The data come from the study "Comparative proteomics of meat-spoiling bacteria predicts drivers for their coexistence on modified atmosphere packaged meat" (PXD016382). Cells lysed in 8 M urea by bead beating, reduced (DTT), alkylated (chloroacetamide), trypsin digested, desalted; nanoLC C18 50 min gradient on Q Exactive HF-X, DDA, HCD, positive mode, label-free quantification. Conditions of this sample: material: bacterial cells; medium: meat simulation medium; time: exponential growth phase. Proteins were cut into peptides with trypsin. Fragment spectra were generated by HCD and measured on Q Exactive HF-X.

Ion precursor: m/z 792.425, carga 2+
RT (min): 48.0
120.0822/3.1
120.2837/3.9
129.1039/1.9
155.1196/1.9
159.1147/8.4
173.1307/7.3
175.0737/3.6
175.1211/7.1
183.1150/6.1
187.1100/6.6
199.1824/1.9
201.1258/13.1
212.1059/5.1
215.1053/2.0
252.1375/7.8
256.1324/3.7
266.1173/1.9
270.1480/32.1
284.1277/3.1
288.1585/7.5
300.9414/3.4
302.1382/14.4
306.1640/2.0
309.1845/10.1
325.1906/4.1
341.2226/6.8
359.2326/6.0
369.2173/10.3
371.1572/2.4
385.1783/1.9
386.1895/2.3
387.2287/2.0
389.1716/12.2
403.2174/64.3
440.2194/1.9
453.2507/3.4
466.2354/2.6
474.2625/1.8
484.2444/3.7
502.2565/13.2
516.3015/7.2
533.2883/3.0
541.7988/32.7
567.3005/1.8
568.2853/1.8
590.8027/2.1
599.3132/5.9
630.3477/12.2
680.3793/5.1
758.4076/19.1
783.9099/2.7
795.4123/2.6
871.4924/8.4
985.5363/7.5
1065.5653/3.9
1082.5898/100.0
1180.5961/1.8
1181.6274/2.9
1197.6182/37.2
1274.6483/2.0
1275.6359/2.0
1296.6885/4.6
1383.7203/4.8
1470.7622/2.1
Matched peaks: 159.11 -> internal-SV-CO, 173.13 -> a2, 175.07 -> internal-SS, 175.12 -> y1, 183.12 -> b2-H2O, 187.11 -> internal-SV, 201.13 -> b2, 212.11 -> internal-PN, 215.11 -> internal-VD, 270.15 -> b3-H2O, 284.13 -> internal-SVD-H2O, 288.16 -> b3, 302.14 -> internal-SVD, 306.16 -> y2, 325.19 -> internal-PNL, 359.23 -> a4, 369.22 -> b4-H2O, 386.19 -> y3-NH3, 387.23 -> b4, 389.17 -> internal-SSVD, 403.22 -> y3, 440.22 -> internal-DPNL, 453.25 -> internal-PNLQ, 474.26 -> a5, 484.24 -> b5-H2O, 502.26 -> b5, 516.30 -> y4, 533.29 -> y9-NH3²⁺, 541.80 -> y9²⁺, 590.80 -> y10-NH3²⁺, 599.31 -> b6, 630.35 -> y5, 680.38 -> internal-PNLQNI, 758.41 -> y6, 783.91 -> prec-NH3²⁺, 871.49 -> y7, 985.54 -> y8, 1065.57 -> y9-NH3, 1082.59 -> y9, 1180.60 -> y10-NH3, 1181.63 -> b11, 1197.62 -> y10, 1296.69 -> y11, 1383.72 -> y12, 1470.76 -> y13
Top candidate: LSSVDPNLQNIPMR
Est. probability: 0.99
Modifications: none
Molecular formula: C67H114N20O22S
Matched intensity: 89%
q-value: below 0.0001
Order not fixed by the main ion series: none